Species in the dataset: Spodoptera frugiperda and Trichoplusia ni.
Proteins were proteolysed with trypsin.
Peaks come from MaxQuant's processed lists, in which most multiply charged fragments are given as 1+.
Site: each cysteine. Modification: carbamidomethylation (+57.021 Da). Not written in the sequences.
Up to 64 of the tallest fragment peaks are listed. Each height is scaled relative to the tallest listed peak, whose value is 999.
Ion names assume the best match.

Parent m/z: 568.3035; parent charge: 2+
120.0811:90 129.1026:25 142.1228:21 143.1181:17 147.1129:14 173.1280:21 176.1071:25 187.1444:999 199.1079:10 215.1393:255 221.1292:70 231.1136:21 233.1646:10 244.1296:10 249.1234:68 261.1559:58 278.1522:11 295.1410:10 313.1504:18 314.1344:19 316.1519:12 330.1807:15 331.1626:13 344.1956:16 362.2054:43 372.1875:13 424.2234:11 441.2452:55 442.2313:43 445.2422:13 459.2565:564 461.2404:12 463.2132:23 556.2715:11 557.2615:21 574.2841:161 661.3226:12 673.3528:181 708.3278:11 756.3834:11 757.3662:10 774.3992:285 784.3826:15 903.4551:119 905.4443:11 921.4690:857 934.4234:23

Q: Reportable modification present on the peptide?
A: Negative.

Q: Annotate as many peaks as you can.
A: imm F = 120.0811, y1-H2O = 129.1026, y1 = 147.1129, a2 = 187.1444, int PT = 199.1079, b2 = 215.1393, int FT-CO = 221.1292, int FT-H2O = 231.1136, y2-NH3 = 244.1296, int FT = 249.1234, y2 = 261.1559, int PTN-H2O = 295.1410, int PTN = 313.1504, int DPT = 314.1344, int TVD = 316.1519, b3-H2O = 344.1956, b3 = 362.2054, y4-H2O = 441.2452, y4-NH3 = 442.2313, b4-H2O = 445.2422, y4 = 459.2565, y8(2+) = 461.2404, y5-H2O = 556.2715, y5-NH3 = 557.2615, y5 = 574.2841, y6 = 673.3528, y7-NH3 = 757.3662, b7 = 774.3992, y8-H2O = 903.4551, y8 = 921.4690

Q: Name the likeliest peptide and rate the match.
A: TIFTVDPTNK
Confidence in the match: 99%

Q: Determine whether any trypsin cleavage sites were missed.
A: It has none.

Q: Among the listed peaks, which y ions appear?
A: y1, y2, y4, y5, y6 and y8.

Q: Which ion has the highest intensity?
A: The peak at m/z 187.1444 is a2: the first 2 residues (TI), charge 1+, minus CO.

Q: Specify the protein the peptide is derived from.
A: Protein unc-45 homolog B (LOC113496325, A0A7E5VSH6, Trichoplusia ni), residues 105 to 114.